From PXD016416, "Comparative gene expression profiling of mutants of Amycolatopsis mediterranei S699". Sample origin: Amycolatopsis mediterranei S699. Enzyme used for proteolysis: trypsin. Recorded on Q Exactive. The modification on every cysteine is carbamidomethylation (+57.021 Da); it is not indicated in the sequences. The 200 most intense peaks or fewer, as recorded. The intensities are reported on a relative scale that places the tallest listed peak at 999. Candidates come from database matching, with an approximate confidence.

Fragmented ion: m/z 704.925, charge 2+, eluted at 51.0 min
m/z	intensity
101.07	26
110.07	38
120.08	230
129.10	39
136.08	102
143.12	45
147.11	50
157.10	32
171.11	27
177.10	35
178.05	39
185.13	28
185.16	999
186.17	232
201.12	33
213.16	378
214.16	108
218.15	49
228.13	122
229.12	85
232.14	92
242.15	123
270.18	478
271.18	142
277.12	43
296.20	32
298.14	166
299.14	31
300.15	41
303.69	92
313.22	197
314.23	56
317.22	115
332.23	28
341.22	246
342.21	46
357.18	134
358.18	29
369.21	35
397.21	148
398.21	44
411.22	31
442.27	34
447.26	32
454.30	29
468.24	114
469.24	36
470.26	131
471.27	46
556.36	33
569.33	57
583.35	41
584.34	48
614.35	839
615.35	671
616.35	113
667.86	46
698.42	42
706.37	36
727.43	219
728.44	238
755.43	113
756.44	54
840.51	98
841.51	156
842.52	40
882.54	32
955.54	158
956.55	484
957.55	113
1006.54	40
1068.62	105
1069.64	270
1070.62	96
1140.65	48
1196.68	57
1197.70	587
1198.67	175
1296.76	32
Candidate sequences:
- IVGALDLLPAEVAK [0.99]
Modified residues: none | Calculated monoisotopic mass: 1407.8337 Da | Cleavages seen: 10 of 13 | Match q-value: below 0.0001 | From protein: Isoprenyl transferase (RAM_41485, A0A9R0UD71) | Position in protein: 112-125 | Species: Amycolatopsis mediterranei | Order not fixed by the main ion series: I1-V2, P9-E11
Marked peaks:
129.10: y1-H2O+
143.12: internal VA-CO
147.11: y1+
157.10: internal VG
171.11: internal VA
185.13: internal AL
185.16: a2+
186.17: a2+ isotope
201.12: y2-NH3+
213.16: b2+
214.16: b2+ isotope
218.15: y2+
228.13: internal VGA
229.12: internal LD
242.15: internal GAL
270.18: b3+
271.18: b3+ isotope
298.14: internal PAE
299.14: internal PAE isotope
300.15: internal ALD
313.22: a4+
314.23: a4+ isotope
317.22: y3+
341.22: b4+
357.18: internal GALD
358.18: internal GALD isotope
397.21: internal PAEV
398.21: internal PAEV isotope
411.22: internal LPAE
454.30: b5+
468.24: internal PAEVA
469.24: internal PAEVA isotope
569.33: b6+
614.35: y6+
615.35: y6+ isotope
616.35: y6+ 2nd isotope
727.43: y7+
840.51: y8+
955.54: y9+
1068.62: y10+
1196.68: y12+